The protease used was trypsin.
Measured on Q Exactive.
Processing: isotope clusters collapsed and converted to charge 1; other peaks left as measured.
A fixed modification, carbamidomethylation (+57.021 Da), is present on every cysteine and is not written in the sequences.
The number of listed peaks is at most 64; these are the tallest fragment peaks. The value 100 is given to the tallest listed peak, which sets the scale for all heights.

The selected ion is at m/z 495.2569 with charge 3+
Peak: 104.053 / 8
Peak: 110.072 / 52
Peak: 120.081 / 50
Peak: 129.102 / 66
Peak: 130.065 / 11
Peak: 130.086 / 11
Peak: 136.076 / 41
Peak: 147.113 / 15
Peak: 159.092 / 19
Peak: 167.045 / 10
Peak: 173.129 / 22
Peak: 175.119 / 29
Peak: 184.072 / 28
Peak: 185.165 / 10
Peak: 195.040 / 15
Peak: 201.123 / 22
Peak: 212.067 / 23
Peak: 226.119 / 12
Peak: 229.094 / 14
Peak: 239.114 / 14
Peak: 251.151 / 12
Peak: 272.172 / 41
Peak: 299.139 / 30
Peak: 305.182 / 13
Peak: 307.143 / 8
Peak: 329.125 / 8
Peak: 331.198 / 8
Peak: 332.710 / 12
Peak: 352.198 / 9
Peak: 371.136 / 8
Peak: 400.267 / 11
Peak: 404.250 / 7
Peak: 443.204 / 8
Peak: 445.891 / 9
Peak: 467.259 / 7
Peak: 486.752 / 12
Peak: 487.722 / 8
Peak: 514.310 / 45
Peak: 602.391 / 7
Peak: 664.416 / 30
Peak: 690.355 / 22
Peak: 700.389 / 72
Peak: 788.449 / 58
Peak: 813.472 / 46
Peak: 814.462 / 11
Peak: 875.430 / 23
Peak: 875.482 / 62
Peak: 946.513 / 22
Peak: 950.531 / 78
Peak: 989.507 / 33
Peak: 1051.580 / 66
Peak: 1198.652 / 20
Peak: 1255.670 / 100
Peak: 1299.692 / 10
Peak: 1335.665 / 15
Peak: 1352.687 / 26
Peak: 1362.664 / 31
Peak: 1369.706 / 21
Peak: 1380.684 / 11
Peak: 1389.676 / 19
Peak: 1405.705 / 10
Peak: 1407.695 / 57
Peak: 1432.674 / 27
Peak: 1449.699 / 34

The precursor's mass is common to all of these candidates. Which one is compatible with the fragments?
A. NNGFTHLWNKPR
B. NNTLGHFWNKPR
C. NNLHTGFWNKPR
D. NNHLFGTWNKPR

Choose A, NNGFTHLWNKPR. Ion types: b and y; matched: 12 for A, 8 for B, 8 for C and 8 for D.

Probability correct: 99%
What each peak is:
- 1255.670: y10
- 950.531: y7
- 700.389: y5
- 1051.580: y8
- 110.072: immonium H
- 120.081: immonium F
- 813.472: y6
- 514.310: y4
- 272.172: y2
- 175.119: y1
- 1352.687: y11-NH3
- 212.067: b2-NH3
- 1369.706: y11
- 1198.652: y9
- 159.092: immonium W
- 229.094: b2
- 239.114: int(TH)
- 251.151: int(HL)
- 400.267: y3
- 352.198: int(THL)
- 443.204: int(GFTH)
- 467.259: y7-NH3(2+)